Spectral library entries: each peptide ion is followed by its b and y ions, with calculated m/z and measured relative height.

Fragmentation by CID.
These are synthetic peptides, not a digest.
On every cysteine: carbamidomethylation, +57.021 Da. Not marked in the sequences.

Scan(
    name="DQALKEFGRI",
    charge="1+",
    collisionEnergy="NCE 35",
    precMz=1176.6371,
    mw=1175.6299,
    data=[(345.2245, 1, "y(3)+"), (428.2140, 1, "b(4)+"), (492.2929, 6, "y(4)+"), (556.3090, 1, "b(5)+"), (621.3355, 1, "y(5)+"), (685.3515, 2, "b(6)+"), (749.4304, 2, "y(6)+"), (832.4199, 2, "b(7)+"), (862.5145, 1, "y(7)+"), (889.4414, 1, "b(8)+"), (933.5516, 3, "y(8)+"), (1045.5425, 13, "b(9)+"), (1061.6102, 100, "y(9)+")]
)

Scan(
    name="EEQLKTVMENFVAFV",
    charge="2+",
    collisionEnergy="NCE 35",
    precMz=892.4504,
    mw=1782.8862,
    data=[(265.1547, 3, "y(2)+"), (336.1918, 2, "y(3)+"), (387.1510, 3, "b(3)+"), (435.2602, 2, "y(4)+"), (480.2469, 2, "b(8)++"), (500.2351, 4, "b(4)+"), (582.3286, 4, "y(5)+"), (601.7897, 2, "b(10)++"), (628.3301, 8, "b(5)+"), (642.8365, 7, "y(11)++"), (675.3239, 11, "b(11)++"), (696.3715, 9, "y(6)+"), (699.3785, 12, "y(12)++"), (724.8582, 10, "b(12)++"), (729.3777, 28, "b(6)+"), (760.3767, 30, "b(13)++"), (763.4078, 15, "y(13)++"), (825.4141, 47, "y(7)+"), (828.4462, 16, "b(7)+"), (833.9109, 100, "b(14)++"), (956.4546, 8, "y(8)+"), (959.4866, 12, "b(8)+"), (1055.5231, 3, "y(9)+"), (1088.5293, 14, "b(9)+"), (1156.5707, 4, "y(10)+"), (1202.5721, 7, "b(10)+"), (1284.6656, 5, "y(11)+"), (1349.6406, 6, "b(11)+"), (1397.7498, 1, "y(12)+"), (1448.7090, 11, "b(12)+"), (1519.7461, 10, "b(13)+"), (1525.8083, 1, "y(13)+"), (1654.8510, 1, "y(14)+")]
)

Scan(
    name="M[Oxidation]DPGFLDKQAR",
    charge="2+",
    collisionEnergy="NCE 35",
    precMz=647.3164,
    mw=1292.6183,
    data=[(246.1561, 1, "y(2)+"), (263.0696, 1, "b(2)+"), (309.1719, 1, "y(5)++"), (360.1224, 1, "b(3)+"), (365.7140, 1, "y(6)++"), (374.2146, 1, "y(3)+"), (417.1439, 1, "b(4)+"), (439.2481, 1, "y(7)++"), (460.7128, 1, "b(8)++"), (467.7589, 1, "y(8)++"), (502.3096, 5, "y(4)+"), (516.2853, 100, "y(9)++"), (524.7421, 1, "b(9)++"), (560.2606, 1, "b(10)++"), (564.2123, 1, "b(5)+"), (573.7988, 1, "y(10)++"), (617.3365, 4, "y(5)+"), (677.2963, 1, "b(6)+"), (730.4206, 3, "y(6)+"), (792.3232, 2, "b(7)+"), (877.4890, 1, "y(7)+"), (920.4182, 1, "b(8)+"), (934.5105, 1, "y(8)+"), (1031.5632, 3, "y(9)+"), (1048.4768, 1, "b(9)+"), (1119.5139, 1, "b(10)+"), (1146.5902, 1, "y(10)+")]
)

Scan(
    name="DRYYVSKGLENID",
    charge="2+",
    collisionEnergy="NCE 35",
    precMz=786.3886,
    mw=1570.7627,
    data=[(247.1288, 1, "y(2)+"), (272.1353, 4, "b(2)+"), (361.1718, 2, "y(3)+"), (435.1987, 4, "b(3)+"), (438.2271, 1, "y(8)++"), (485.2431, 2, "b(8)++"), (490.2144, 3, "y(4)+"), (541.7851, 5, "b(9)++"), (569.2930, 2, "y(10)++"), (598.2620, 24, "b(4)+"), (603.2985, 3, "y(5)+"), (606.3064, 14, "b(10)++"), (660.3199, 7, "y(6)+"), (663.3279, 21, "b(11)++"), (697.3304, 100, "b(5)+"), (719.8699, 87, "b(12)++"), (728.8752, 71, "y(12)++"), (784.3624, 1, "b(6)+"), (788.4149, 1, "y(7)+"), (875.4469, 23, "y(8)+"), (912.4574, 46, "b(7)+"), (969.4789, 7, "b(8)+"), (974.5153, 7, "y(9)+"), (1082.5629, 23, "b(9)+"), (1137.5786, 3, "y(10)+"), (1211.6055, 20, "b(10)+"), (1300.6420, 5, "y(11)+"), (1325.6484, 1, "b(11)+"), (1438.7325, 1, "b(12)+"), (1456.7430, 1, "y(12)+")]
)

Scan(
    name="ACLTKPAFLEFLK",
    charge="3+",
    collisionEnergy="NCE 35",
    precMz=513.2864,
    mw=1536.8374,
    data=[(147.1128, 1, "y(1)+"), (204.1363, 1, "y(3)++"), (232.0750, 10, "b(2)+"), (260.1969, 1, "y(2)+"), (287.6545, 1, "b(5)++"), (325.1996, 1, "y(5)++"), (336.1809, 1, "b(6)++"), (345.1591, 2, "b(3)+"), (371.6995, 1, "b(7)++"), (398.7338, 1, "y(6)++"), (407.2653, 1, "y(3)+"), (434.2524, 1, "y(7)++"), (445.2336, 1, "b(8)++"), (446.2068, 1, "b(4)+"), (482.7787, 2, "y(8)++"), (501.7757, 3, "b(9)++"), (536.3079, 3, "y(4)+"), (546.8262, 1, "y(9)++"), (566.2970, 1, "b(10)++"), (574.3018, 1, "b(5)+"), (597.3501, 21, "y(10)++"), (639.8312, 1, "b(11)++"), (649.3920, 3, "y(5)+"), (653.8921, 100, "y(11)++"), (671.3545, 1, "b(6)+"), (696.3732, 1, "b(12)++"), (733.9074, 3, "y(12)++"), (742.3916, 1, "b(7)+"), (796.4603, 1, "y(6)+"), (867.4974, 1, "y(7)+"), (889.4600, 1, "b(8)+"), (964.5502, 5, "y(8)+"), (1002.5441, 1, "b(9)+"), (1092.6451, 1, "y(9)+"), (1131.5867, 1, "b(10)+"), (1278.6552, 1, "b(11)+")]
)

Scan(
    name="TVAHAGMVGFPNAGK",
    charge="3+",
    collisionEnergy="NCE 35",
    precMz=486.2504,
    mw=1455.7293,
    data=[(147.1128, 1, "y(1)+"), (195.1108, 1, "y(4)++"), (201.1234, 8, "b(2)+"), (204.1343, 3, "y(2)+"), (205.1133, 6, "b(4)++"), (243.6372, 20, "y(5)++"), (269.1426, 1, "b(6)++"), (272.1605, 1, "b(3)+"), (275.1714, 18, "y(3)+"), (317.1714, 15, "y(6)++"), (334.6629, 7, "b(7)++"), (345.6821, 21, "y(7)++"), (384.1971, 52, "b(8)++"), (389.2143, 10, "y(4)+"), (395.2163, 24, "y(8)++"), (409.2194, 2, "b(4)+"), (412.7078, 21, "b(9)++"), (460.7366, 1, "y(9)++"), (480.2565, 2, "b(5)+"), (486.2420, 1, "b(10)++"), (486.2671, 1, "y(5)+"), (524.7659, 1, "y(11)++"), (534.7684, 1, "b(11)++"), (537.2780, 2, "b(6)+"), (591.7899, 1, "b(12)++"), (593.2953, 1, "y(12)++"), (627.3084, 4, "b(13)++"), (628.8138, 98, "y(13)++"), (633.3355, 27, "y(6)+"), (668.3185, 42, "b(7)+"), (678.3481, 1, "y(14)++"), (690.3569, 100, "y(7)+"), (767.3868, 26, "b(8)+"), (789.4254, 5, "y(8)+"), (824.4083, 25, "b(9)+"), (920.4658, 1, "y(9)+"), (971.4767, 6, "b(10)+"), (977.4873, 1, "y(10)+"), (1048.5244, 1, "y(11)+")]
)